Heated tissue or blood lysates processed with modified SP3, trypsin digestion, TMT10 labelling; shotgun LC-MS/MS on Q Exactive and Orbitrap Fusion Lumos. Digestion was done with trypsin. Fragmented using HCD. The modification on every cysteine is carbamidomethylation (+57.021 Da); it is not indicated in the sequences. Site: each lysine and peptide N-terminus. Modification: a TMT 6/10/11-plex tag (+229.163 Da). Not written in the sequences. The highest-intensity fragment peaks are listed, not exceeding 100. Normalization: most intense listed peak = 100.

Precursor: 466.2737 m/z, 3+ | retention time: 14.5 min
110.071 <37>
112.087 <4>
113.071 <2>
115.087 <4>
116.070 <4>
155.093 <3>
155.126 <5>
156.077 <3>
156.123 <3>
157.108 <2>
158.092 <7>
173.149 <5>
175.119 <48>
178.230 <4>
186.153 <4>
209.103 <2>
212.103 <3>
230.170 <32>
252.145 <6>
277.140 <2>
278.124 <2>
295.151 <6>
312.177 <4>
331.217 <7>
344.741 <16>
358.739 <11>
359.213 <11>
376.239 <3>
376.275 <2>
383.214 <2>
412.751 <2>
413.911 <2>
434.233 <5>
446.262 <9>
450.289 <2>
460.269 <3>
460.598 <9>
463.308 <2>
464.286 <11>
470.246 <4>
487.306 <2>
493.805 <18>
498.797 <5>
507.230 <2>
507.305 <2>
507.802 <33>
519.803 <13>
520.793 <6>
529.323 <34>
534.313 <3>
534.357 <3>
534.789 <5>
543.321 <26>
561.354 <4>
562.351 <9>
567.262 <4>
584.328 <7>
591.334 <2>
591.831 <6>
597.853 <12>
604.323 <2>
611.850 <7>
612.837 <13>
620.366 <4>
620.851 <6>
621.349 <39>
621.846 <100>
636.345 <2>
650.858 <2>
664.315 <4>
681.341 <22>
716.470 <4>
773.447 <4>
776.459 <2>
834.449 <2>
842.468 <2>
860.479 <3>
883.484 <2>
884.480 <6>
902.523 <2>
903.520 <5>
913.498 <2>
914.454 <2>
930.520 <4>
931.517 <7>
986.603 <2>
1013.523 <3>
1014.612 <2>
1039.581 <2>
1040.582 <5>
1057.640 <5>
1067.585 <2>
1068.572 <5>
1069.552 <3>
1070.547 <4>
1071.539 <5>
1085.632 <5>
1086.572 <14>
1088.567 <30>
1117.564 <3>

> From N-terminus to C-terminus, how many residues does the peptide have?
8 amino acid residues.

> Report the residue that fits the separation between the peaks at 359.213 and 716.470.
The gap comes to 357.257. The residue that fits is lysine (K) with a TMT 6/10/11-plex tag, residue mass 357.258.

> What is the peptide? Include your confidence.
EKPNSAHR
Estimated probability: 99%

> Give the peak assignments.
175.119 y1; 312.177 y2; 383.214 y3; 470.246 y4; 681.341 y6; 519.803 y7(2+); 359.213 b1; 716.470 b2; 358.739 b2(2+); 464.286 b4(2+); 507.802 b5(2+); 1085.632 b6; 543.321 b6(2+); 611.850 b7(2+); 157.108 y1-H2O; 158.092 y1-NH3; 295.151 y2-NH3; 567.262 y5-NH3; 664.315 y6-NH3; 498.797 b5-H2O(2+); 534.313 b6-H2O(2+); 331.217 a1; 1057.640 a6; 460.269 p-H2O(3+); 460.598 p-NH3(3+); 507.230 internal PNSAH; 110.071 imm. H; 112.087 imm. R-NH3; 230.170 tag ion